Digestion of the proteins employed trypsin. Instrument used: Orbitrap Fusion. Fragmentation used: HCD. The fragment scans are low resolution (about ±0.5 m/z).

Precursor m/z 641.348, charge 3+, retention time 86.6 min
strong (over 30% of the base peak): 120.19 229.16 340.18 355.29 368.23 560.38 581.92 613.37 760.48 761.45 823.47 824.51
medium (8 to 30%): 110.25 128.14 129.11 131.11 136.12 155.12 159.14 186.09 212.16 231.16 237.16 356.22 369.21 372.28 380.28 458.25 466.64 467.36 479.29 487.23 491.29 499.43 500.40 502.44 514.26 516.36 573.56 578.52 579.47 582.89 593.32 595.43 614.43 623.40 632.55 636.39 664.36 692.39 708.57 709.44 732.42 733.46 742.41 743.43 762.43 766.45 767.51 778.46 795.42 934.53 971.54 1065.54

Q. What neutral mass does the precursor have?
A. Taking the proton mass 1.00728 off the m/z and then multiplying by 3 gives 1921.022 Da.

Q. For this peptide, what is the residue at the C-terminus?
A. L/I = leucine or isoleucine.

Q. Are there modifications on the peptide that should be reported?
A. No, none.

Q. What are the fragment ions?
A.
231.16: y2 +VI
368.23: y3 +H
499.43: y4 +M
709.44: y6 +PL
355.29: y6^2+
766.45: y7 +G
823.47: y8 +G
1065.54: y11 +GGQ
581.92: y12^2+ +P
514.26: b5
613.37: b6 +V
760.48: b7 +F
458.25: b9^2+ +PG
971.54: b10 +G
934.53: y9-NH3
595.43: b6-H2O
742.41: b7-H2O
120.19: imm F
614.43: b6 isotope

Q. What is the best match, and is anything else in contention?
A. KLNSAVFPGGQGGPLMHVI (secure)

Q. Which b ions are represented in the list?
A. b5, b6, b7, b9 and b10.

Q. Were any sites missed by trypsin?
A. Missed after K1; count 1.

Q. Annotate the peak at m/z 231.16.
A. m/z 231.16: y2, the last 2 residues (VI), charge 1+.